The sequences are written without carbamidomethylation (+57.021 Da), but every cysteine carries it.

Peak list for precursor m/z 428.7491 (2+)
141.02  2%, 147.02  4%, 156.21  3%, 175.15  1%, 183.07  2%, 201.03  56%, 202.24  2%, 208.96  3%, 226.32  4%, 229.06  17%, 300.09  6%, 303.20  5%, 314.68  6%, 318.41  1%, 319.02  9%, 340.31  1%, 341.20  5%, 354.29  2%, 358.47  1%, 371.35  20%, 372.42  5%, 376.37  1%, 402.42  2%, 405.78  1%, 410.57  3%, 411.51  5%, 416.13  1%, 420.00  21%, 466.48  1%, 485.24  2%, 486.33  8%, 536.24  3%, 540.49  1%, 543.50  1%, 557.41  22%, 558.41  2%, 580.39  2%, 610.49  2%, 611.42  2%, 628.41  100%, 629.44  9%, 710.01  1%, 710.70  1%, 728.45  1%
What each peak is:
- y1, 147.02
- y4, 486.33
- y5, 557.41
- y6, 628.41
- y6(2+), 314.68
- b2, 229.06
- b3, 300.09
- b5, 485.24
- y6-H2O, 610.49
- a2, 201.03
- b4 or y7(2+), 371.35
- prec-H2O(2+), 420.00
- y5 isotope, 558.41
- y6 isotope, 629.44
ID: DIAANPKK
P(correct): 99%
Molecular formula: C37H65N11O12
Mass error: +2.6 ppm
Bond coverage: 5 of 7
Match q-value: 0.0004
Organism: Anaerotignum neopropionicum
Neutral mass: 855.484 Da

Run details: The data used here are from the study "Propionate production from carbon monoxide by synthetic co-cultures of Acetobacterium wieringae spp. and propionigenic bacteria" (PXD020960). The study covers Acetobacterium wieringae and Anaerotignum neopropionicum DSM 3847. Conditions of this sample: strain: Acetobacterium wieringae strain JM + Anaerotignum neopropionicum DSM 3847; material: cell pellet; treatment: carbon monoxide with 20 mM acetate; medium: basal medium with 1 mM formate, 0.1 g/L yeast extract, 20 mM acetate, CO/N2/CO2 (50:30:20) headspace; time: day 4; extract: SDS lysate, in-gel trypsin digest; fraction: gel slice 2. Digestion enzyme: trypsin. Instrument: LTQ Orbitrap, CID. Fragment m/z values are accurate only to about 0.5.